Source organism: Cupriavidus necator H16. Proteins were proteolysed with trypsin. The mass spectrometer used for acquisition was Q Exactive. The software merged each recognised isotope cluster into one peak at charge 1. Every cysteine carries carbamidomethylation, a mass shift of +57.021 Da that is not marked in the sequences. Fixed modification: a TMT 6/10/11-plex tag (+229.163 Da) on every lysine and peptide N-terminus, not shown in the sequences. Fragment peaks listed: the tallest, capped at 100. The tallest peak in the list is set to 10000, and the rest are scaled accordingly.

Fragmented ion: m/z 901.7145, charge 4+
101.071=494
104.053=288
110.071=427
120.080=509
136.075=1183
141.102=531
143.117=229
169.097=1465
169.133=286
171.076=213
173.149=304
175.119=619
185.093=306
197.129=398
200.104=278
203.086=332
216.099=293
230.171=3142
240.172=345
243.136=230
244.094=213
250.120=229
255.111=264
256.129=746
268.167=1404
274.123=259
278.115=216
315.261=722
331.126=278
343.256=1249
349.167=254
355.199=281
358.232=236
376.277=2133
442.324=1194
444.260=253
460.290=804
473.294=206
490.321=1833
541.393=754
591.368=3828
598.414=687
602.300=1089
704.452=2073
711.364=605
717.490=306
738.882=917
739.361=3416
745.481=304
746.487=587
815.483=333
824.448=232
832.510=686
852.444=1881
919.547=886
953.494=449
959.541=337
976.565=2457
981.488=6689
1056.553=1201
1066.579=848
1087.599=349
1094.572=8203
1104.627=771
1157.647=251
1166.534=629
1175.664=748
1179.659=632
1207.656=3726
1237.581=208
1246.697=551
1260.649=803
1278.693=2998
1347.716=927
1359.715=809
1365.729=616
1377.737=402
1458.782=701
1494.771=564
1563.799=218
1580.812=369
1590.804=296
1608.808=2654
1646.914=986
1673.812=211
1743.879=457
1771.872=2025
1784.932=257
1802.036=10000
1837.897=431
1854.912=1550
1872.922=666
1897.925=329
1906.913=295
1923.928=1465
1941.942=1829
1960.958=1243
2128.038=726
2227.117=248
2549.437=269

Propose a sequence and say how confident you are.
QEDHIELIASENYTSPAVMAAQGSQLTNK (99%)

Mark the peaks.
Q immonium 101.07; M immonium 104.05; H immonium 110.07; Y immonium 136.08; int(PA-CO) 141.10; int(PA) 169.10; int(SP) 185.09; int(AQ) 200.10; int(MA) 203.09; int(SQ) 216.10; tag ion 230.17; int(IE) 243.14; int(EN) 244.09; int(NY-CO) 250.12; int(SPA) 256.13; int(PAV) 268.17; int(MAA) 274.12; int(NY) 278.12; int(SEN) 331.13; int(SPAV) 355.20; b1 358.23; y1 376.28; y2-NH3 473.29; y2 490.32; y3 591.37; b3 602.30; y4 704.45; a4 711.36; b11-H2O(2+) 738.88; b4 739.36; y5-NH3 815.48; a5 824.45; y5 832.51; b5 852.44; y6 919.55; a6 953.49; y7-NH3 959.54; y7 976.57; b6 981.49; a7 1066.58; y8-NH3 1087.60; b7 1094.57; y8 1104.63; y9-H2O 1157.65; y9 1175.66; a8 1179.66; b8 1207.66; y10 1246.70; b9 1278.69; b10-H2O 1347.72; b10 1365.73; y11 1377.74; b11 1494.77; a12 1580.81; b12-H2O 1590.80; b12 1608.81; a13 1743.88; b13 1771.87; b14-H2O 1854.91; b14 1872.92; b15-H2O 1941.94; b17 2128.04; b18 2227.12

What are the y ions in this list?
y1, y2, y3, y4, y5, y6, y7, y8, y9, y10 and y11.